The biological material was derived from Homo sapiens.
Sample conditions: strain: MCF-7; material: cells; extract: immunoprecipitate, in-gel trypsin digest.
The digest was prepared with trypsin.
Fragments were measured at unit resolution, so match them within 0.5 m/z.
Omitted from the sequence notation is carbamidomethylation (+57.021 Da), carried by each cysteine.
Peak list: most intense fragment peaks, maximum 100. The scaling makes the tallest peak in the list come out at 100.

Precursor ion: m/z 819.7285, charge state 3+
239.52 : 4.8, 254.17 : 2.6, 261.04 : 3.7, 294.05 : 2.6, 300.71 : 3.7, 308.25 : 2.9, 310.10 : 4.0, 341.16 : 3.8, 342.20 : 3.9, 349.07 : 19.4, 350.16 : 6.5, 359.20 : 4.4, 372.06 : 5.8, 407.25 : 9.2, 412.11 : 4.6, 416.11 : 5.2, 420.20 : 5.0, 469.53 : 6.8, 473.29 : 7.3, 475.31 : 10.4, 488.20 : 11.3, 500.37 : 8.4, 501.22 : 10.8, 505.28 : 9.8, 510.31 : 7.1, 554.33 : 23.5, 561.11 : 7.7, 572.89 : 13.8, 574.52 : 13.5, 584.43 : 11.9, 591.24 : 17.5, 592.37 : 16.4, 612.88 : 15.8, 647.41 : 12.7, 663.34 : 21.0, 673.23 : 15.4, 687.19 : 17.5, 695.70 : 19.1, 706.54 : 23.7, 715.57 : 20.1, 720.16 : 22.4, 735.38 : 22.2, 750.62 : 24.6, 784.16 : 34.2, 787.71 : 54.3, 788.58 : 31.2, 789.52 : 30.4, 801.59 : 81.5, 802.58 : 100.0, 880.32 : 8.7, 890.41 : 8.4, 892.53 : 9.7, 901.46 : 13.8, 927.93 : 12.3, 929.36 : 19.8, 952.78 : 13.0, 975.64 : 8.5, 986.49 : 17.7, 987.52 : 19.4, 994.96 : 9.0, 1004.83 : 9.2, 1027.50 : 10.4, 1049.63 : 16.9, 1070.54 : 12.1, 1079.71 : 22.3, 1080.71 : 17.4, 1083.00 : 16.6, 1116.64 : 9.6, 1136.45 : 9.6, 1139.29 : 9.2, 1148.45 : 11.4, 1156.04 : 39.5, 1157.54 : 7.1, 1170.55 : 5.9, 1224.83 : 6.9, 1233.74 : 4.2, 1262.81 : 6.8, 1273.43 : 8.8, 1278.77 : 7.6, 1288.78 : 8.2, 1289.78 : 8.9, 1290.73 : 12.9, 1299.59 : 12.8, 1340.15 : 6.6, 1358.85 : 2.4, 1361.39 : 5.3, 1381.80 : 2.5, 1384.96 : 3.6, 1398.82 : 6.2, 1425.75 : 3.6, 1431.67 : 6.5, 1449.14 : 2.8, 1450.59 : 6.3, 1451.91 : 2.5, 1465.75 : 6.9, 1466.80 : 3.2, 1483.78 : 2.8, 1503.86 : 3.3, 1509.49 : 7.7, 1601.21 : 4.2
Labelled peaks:
294.05,y2
407.25,y3
554.33,y4
929.36,y7
986.49,y8
1233.74,y10
1079.71,y19++
720.16,y19+++
469.53,b9++
1224.83,b12
612.88,b12++
952.78,b18++
1083.00,b20++
1156.04,b21++
1431.67,y12-H2O
1070.54,y19-H2O++
647.41,b13-H2O++
Peptide: GLEPEKIIGATDSCGDLM(ox)FLM(ox)K
Probability: 99%
Runners-up: n/a
Modifications: oxidation on M18 and oxidation on M21 | Theoretical neutral mass: 2456.1637 Da | Matched intensity: 19% | Backbone bonds with an ion: 9 of 21 | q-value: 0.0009